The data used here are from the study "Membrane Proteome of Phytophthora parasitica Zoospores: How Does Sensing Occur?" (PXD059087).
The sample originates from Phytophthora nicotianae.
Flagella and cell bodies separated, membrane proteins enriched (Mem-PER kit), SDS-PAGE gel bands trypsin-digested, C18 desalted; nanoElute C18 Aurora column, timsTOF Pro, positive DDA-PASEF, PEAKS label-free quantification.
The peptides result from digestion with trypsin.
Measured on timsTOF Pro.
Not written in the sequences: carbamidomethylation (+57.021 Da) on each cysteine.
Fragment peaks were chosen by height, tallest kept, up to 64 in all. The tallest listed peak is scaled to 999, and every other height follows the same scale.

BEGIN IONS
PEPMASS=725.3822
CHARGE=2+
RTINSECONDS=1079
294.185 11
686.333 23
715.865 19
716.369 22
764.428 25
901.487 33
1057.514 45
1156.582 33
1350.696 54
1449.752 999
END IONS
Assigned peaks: 294.19 y2 +FK; 764.43 y8; 901.49 y9 +H; 1350.70 y14; 686.33 b7; 1057.51 b12; 1156.58 b13 +V; 716.37 precursor-H2O++; 1449.75 precursor
Possible identities:
1) VSGGFTHGASGVVFK	0.90
Monoisotopic mass: 1448.7412 Da
Explained intensity: 99%
Order not shown by the fragments: S2-T6, G8-V12, F14-K15